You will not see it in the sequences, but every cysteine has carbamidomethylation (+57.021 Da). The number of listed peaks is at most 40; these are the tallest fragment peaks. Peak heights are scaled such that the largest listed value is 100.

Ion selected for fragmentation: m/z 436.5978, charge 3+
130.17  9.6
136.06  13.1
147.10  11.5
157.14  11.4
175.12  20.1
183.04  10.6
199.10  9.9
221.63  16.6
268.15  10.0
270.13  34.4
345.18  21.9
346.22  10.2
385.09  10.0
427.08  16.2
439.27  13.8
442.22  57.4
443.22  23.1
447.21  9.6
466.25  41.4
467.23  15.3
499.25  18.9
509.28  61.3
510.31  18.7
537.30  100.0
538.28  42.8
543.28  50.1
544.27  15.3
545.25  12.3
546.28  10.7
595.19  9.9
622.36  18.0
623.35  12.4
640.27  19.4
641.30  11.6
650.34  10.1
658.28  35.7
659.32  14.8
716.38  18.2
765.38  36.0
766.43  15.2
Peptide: RLPVAIDTPLGR
Assignment confidence: near certain, 99%
Alternatives: nothing close
Monoisotopic mass: 1306.7721 Da
Precursor error: -0.4 ppm
Intensity explained: 70%
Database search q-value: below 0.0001
Source protein: Nuclease SbcCD subunit C (Tery_1931, Q113Y8)
Protein positions: 582-593
Observed mass: 1306.772 Da
Fragment matches: y1 (175.12) | y3 (345.18) | y4 (442.22) | y4 2+ (221.63) | y5 (543.28) | y6 (658.28) | b2 (270.13) | b4 (466.25) | b5 (537.30) | b6 (650.34) | b7 (765.38) | y6-H2O (640.27) | a5 (509.28) | y4 isotope (443.22) | b4 isotope (467.23) | b5 isotope (538.28) | y5 isotope (544.27) | y6 isotope (659.32) | b7 isotope (766.43)

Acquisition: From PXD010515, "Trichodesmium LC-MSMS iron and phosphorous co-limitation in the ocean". Sample origin: Trichodesmium erythraeum IMS101. The enzyme used for digestion was trypsin. The instrument was Orbitrap Fusion. Fragment masses are of low resolution, good to about 0.5 m/z.